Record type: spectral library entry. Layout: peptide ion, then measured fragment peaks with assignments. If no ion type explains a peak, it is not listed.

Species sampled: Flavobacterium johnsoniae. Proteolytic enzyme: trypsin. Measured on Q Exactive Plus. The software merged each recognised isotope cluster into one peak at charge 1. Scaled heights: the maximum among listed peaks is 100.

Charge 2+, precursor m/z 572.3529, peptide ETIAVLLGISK
• 913.599,7 = y9
• 800.521,37 = y8
• 729.487,21 = y7
• 630.417,37 = y6
• 517.334,15 = y5
• 496.276,4 = b5-H2O
• 415.216,2 = b4
• 404.249,13 = y4
• 397.206,18 = b4-H2O
• 383.265,2 = internal VLLG
• 326.169,22 = b3-H2O
• 284.197,7 = internal IAV
• 234.144,12 = y2
• 231.097,8 = b2
• 215.139,4 = internal TI
• 213.158,4 = internal VL
• 213.086,12 = b2-H2O
• 203.102,9 = a2
• 187.144,5 = internal TI-CO
• 185.128,5 = internal IA
• 171.112,4 = internal AV
• 157.133,3 = internal IA-CO
• 147.113,8 = y1
• 143.118,5 = internal AV-CO
• 130.086,4 = y1-NH3
• 129.102,15 = y1-H2O
• 102.055,8 = a1
• 86.097,100 = imm(L/I)
• 84.081,10 = imm(K-NH3)
• 84.045,7 = imm(E-H2O)
Confidence: confident

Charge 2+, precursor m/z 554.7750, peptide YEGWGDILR
• 945.469,17 = y8
• 816.433,100 = y7
• 759.419,5 = y6
• 573.334,26 = y5
• 401.287,6 = y3
• 293.113,20 = b2
• 265.117,48 = a2
• 244.108,5 = internal GW
• 175.118,5 = y1
• 159.091,10 = imm(W)
• 136.076,100 = imm(Y)
• 102.055,4 = imm(E)
• 86.097,63 = imm(L/I)
• 84.045,10 = imm(E-H2O)
Confidence: confident

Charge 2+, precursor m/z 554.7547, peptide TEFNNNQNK
• 878.408,59 = y7
• 861.375,18 = y7-NH3
• 731.337,38 = y6
• 617.299,21 = y5
• 261.155,13 = y2
• 231.097,66 = b2
• 203.103,100 = a2
• 147.113,15 = y1
• 129.102,31 = y1-H2O
• 120.081,31 = imm(F)
• 101.071,5 = imm(Q)
• 87.056,8 = imm(N)
• 84.081,19 = imm(K-NH3)
Confidence: confident